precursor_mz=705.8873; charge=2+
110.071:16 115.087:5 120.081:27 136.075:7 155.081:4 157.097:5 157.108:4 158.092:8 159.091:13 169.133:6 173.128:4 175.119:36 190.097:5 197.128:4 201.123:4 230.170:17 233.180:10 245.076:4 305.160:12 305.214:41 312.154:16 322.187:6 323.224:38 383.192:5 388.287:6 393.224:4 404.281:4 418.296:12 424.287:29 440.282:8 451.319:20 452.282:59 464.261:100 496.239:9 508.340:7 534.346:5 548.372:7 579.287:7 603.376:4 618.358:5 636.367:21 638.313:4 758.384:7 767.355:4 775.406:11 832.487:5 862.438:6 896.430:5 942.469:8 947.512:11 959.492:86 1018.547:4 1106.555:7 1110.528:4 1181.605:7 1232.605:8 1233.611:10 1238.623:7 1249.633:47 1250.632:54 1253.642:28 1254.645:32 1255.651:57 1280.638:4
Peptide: [TMTpro]-FPSPVDAAFR - almost certain, 99%
PTMs: a TMTpro tag on the N-terminus
Molecular formula: C60[13C]7H100N14[15N]2O17
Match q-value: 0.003
Protein match: Hemopexin (HPX, P02790)
Protein's organism: Homo sapiens
Precursor neutral mass: 1409.760 Da
Termini: one end was not made by the enzyme
Order taken from the database: P4-V5
Ions assigned:
120.081,imm F
157.108,y1-H2O
158.092,y1-NH3
169.133,int PV-CO
175.119,y1
197.128,int PV
305.160,y2-NH3
305.214,intact tag
312.154,int PVD
322.187,y2
383.192,int PVDA
393.224,y3
424.287,a1
452.282,b1
464.261,y4
496.239,int PSPVD
579.287,y5
618.358,b3-H2O
636.367,b3
758.384,y7-NH3
775.406,y7
832.487,b5
862.438,y8
942.469,y9-NH3
947.512,b6
959.492,y9
1018.547,b7

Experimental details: The sample was taken from Homo sapiens. The sample was digested using trypsin. The spectra come from Orbitrap Exploris 480, and fragmentation was by HCD.